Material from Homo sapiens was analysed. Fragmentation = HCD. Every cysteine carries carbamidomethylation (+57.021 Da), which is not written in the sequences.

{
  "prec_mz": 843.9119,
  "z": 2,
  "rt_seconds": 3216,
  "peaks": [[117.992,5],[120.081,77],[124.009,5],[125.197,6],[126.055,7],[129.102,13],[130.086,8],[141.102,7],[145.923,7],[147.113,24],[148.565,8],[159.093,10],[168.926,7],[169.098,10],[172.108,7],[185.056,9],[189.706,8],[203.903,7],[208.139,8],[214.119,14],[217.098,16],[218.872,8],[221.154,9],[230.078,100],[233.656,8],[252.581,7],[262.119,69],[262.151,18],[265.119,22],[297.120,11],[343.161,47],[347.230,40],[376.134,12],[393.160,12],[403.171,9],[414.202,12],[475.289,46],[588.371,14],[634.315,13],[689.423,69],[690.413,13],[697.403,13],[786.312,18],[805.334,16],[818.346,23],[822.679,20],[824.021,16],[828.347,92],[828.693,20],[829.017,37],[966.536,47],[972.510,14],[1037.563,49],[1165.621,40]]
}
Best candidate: FNMEQANYTIQSLK (confidence 0.99)
Modified residues: none; Molecular formula: C74H115N19O24S; Monoisotopic mass: 1685.8083 Da; Mass error: +0.6 ppm; Bond coverage: 10 of 13; Observed mass: 1685.809 Da; Order taken from the database: F1-N2, N7-Y8, S12-L13
Peak annotations: 120.081 [Imm-F], 129.102 [y1-H2O], 130.086 [y1-NH3], 147.113 [y1], 262.119 [b2], 265.119 [YT internal], 347.230 [y3], 376.134 [b3-NH3], 393.160 [b3], 475.289 [y4], 588.371 [y5], 689.423 [y6], 966.536 [y8], 1037.563 [y9], 1165.621 [y10]